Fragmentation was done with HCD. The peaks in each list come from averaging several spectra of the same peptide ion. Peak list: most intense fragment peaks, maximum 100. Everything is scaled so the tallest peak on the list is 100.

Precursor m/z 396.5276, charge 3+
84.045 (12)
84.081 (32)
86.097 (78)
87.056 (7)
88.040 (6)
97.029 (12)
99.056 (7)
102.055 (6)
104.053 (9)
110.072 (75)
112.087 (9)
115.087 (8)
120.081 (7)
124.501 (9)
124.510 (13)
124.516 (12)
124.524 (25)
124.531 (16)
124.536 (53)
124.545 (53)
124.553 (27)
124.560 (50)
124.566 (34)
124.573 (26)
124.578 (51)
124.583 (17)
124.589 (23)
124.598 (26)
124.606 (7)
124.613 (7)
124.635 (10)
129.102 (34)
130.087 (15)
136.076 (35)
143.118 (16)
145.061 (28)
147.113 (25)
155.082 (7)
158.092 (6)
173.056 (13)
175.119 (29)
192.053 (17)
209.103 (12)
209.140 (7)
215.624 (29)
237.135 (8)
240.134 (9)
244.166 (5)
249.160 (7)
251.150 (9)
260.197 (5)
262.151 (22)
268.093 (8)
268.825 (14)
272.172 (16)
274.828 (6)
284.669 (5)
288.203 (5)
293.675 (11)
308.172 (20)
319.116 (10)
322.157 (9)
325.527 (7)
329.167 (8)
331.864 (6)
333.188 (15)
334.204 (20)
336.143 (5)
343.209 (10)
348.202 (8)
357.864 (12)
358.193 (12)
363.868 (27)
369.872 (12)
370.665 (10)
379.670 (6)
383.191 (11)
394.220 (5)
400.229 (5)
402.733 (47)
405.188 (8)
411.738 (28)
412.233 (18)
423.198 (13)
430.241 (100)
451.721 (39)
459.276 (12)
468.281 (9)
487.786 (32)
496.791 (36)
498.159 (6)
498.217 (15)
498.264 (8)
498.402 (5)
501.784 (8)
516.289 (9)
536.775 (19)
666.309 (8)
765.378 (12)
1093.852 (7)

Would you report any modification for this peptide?
Yes, as follows: deamidation on N1 and phosphorylation on H4.

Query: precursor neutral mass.
Take the m/z, subtract 1.00728, multiply what remains by 3, and you get 1186.561 Da.

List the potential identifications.
N(deam)GLH(ph)VRPASR (prob. 99%)

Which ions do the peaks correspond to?
175.119: y1, 262.151: y2, 333.188: y3, 430.241: y4, 215.624: y4^2, 293.675: y5^2, 343.209: y6^2, 451.721: y7^2, 536.775: y9^2, 173.056: b2, 379.670: b6^2, 158.092: y1-17, 412.233: y4-18, 284.669: y5-18^2, 334.204: y6-18^2, 370.665: b6-18^2, 88.040: a1, 145.061: a2, 363.868: p-98^3, 86.097: imm. L/I, 110.072: imm. H, 112.087: imm. R-17

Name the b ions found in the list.
b2 and b6.

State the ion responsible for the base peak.
Identity of m/z 430.241: y4 - the last 4 residues (PASR), charge 1+.